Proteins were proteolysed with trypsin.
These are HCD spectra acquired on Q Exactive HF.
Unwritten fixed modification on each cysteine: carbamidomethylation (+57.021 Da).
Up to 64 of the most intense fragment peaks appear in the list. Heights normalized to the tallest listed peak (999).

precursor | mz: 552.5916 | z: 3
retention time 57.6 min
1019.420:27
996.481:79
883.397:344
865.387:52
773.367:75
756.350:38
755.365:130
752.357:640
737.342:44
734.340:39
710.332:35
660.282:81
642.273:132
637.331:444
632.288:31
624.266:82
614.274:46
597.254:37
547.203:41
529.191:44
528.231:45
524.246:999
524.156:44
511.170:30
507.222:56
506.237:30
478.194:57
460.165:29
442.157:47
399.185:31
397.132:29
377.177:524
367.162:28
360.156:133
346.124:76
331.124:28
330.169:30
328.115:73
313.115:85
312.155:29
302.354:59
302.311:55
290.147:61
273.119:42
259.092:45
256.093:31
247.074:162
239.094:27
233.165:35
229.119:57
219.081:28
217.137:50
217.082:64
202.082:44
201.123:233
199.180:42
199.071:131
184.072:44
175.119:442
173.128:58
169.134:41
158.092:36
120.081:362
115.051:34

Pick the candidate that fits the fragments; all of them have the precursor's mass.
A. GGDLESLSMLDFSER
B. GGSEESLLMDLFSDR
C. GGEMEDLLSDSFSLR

The answer is B, GGSEESLLMDLFSDR. Compare the matched b and y ions: 2 for A, 15 for B and 2 for C.

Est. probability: 0.99
Identified fragments:
  524.246 y4
  752.357 y6
  377.177 y3
  637.331 y5
  175.119 y1
  120.081 immonium F
  883.397 y7
  201.123 SL internal
  247.074 MD internal
  360.156 LMD internal
  642.273 b7-H2O
  199.071 SE-H2O internal
  313.115 b4-H2O
  660.282 b7
  996.481 y8
  346.124 SEE internal
  773.367 b8
  328.115 SEE-H2O internal
  217.082 SE internal
  290.147 y2
  173.128 SL-CO internal
  229.119 DL internal
  507.222 y4-NH3
  865.387 y7-H2O
  442.157 b5-H2O
  259.092 EE internal
  529.191 b6-H2O
  184.072 b3-H2O
  202.082 b3
  273.119 y2-NH3
  547.203 b6
  734.340 y6-H2O
  158.092 y1-NH3
  115.051 b2
  632.288 a7
  330.169 ESL internal
  506.237 y4-H2O
  460.165 b5
  312.155 ESL-H2O internal
  219.081 MD-CO internal
  331.124 b4